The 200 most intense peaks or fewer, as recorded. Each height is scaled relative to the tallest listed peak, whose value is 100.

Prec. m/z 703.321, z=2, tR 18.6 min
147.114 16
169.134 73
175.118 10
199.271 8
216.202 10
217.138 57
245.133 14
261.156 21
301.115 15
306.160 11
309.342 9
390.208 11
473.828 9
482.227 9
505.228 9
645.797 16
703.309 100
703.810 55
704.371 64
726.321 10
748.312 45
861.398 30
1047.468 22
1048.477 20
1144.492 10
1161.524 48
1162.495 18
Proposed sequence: LMNGEINEDENK
Reliability: secure, 99%
Not ruled out: none in contention
Modifications: none; Formula: C56H92N16O24S; Theoretical neutral mass: 1404.6191 Da; Matched intensity: 36%; Cleavages seen: 7 of 11; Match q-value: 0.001; Precursor neutral mass: 1404.627 Da
Labelled peaks: a2+ = 217.138; y6+ = 748.312; y7+ = 861.398; y9+ = 1047.468; y2+ = 261.156; y9+ isotope = 1048.477; y1+ = 147.114; internal NGE = 301.115; b2+ = 245.133; y10-NH3+ = 1144.492; y4+ = 505.228

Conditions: Conditions of this sample: organism: Plasmodium falciparum; strain: NF54; extract: streptavidin pull-down of biotinylated proteins; method: nanoLC-MS/MS Orbitrap Exploris 480 DDA positive mode. For digestion, trypsin was used. Spectra were acquired by HCD fragmentation.